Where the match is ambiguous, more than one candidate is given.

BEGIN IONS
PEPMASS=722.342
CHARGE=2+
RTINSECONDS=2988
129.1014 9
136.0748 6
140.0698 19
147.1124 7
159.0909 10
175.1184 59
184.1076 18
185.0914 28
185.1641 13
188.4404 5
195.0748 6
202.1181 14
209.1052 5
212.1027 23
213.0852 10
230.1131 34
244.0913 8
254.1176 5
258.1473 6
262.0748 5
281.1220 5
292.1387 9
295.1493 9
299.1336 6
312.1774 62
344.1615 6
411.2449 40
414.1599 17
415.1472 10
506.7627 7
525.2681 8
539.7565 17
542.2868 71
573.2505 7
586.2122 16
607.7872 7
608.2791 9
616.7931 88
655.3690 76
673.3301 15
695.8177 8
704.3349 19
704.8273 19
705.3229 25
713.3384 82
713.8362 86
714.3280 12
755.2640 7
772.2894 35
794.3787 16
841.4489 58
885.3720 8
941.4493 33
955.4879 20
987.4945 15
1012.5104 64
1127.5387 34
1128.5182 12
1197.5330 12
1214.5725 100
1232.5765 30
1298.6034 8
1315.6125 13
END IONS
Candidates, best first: {"QTSDGNWLMVHR": "99%"}
Monoisotopic mass: 1442.6725 Da
Backbone bonds with an ion: 11 of 11
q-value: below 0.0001
Protein match: Copine-3 (CPNE3, O75131)
Protein positions: 168-179
Organism: Homo sapiens
Measured neutral mass: 1442.669 Da
Order not fixed by the main ion series: none
Annotation:
| m/z | ion |
|---|---|
| 159.0909 | imm(W) |
| 175.1184 | y1 |
| 202.1181 | a2 |
| 212.1027 | b2-H2O |
| 213.0852 | b2-NH3 |
| 230.1131 | b2 |
| 295.1493 | y2-NH3 |
| 299.1336 | b3-H2O |
| 312.1774 | y2 |
| 411.2449 | y3 |
| 414.1599 | b4-H2O |
| 415.1472 | b4-NH3 |
| 506.7627 | y8++ |
| 542.2868 | y4 |
| 586.2122 | b6-NH3 |
| 607.7872 | y10++ |
| 655.3690 | y5 |
| 713.3384 | precursor-H2O++ |
| 713.8362 | precursor-H2O++ isotope |
| 772.2894 | b7-NH3 |
| 841.4489 | y6 |
| 885.3720 | b8-NH3 |
| 955.4879 | y7 |
| 1012.5104 | y8 |
| 1127.5387 | y9 |
| 1197.5330 | y10-NH3 |
| 1214.5725 | y10 |
| 1315.6125 | y11 |

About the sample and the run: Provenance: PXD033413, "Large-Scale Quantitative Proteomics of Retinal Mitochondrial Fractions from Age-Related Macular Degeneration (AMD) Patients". This one is from Homo sapiens. The sample: material: retinal pigment epithelium, organelle-enriched fraction; clinical group: no AMD (Minnesota Grading System stage 1). The peptides result from digestion with trypsin. MS/MS acquired on Orbitrap Fusion Lumos.